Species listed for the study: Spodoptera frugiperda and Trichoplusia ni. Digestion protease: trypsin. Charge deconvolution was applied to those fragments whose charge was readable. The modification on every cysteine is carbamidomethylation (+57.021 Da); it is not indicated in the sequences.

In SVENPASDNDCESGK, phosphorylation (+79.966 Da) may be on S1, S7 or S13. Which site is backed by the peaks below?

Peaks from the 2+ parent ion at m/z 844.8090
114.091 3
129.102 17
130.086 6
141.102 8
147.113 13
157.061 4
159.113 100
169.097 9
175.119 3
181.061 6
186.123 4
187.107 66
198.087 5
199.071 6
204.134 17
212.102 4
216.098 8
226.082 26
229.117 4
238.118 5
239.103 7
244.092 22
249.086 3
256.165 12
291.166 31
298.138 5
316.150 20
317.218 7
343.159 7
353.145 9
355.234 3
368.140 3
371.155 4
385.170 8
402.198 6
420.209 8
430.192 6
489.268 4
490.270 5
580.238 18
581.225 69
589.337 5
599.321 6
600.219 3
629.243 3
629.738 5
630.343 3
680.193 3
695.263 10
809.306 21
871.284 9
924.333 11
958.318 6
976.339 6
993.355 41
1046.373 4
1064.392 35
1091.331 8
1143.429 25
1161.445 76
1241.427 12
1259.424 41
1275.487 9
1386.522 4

The site is S7: SVENPAS[Phospho]DNDCESGK. For b3 at 316.150, y9 at 1091.331 and y11 at 1259.424, S7 gives a match and placement on S1 gives none. The evidence from y3 at 291.166, y5 at 580.238 and y7 at 809.306 fits S7 and not S13.

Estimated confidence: high
Peak annotations:
ion	m/z
a2	159.113
y11-H3PO4	1161.445
y11-H3PO4²⁺	581.225
b2	187.107
y9-H3PO4	993.355
y11	1259.424
y10-H3PO4	1064.392
y3	291.166
int EN-H2O	226.082
int EN	244.092
y7	809.306
b3	316.150
y5	580.238
y2	204.134
y1-H2O	129.102
y1	147.113
y8	924.333
y6	695.263
y12-H3PO4	1275.487
b2-H2O	169.097
int EN-CO	216.098
y9	1091.331
y4	420.209
int VEN	343.159
y4-H2O	402.198
b4	430.192
b9-H2O	976.339
y1-NH3	130.086
b3-H2O	298.138
int NP	212.102
y2-H2O	186.123
int VE	229.117
int PAS[Phospho]DND	680.193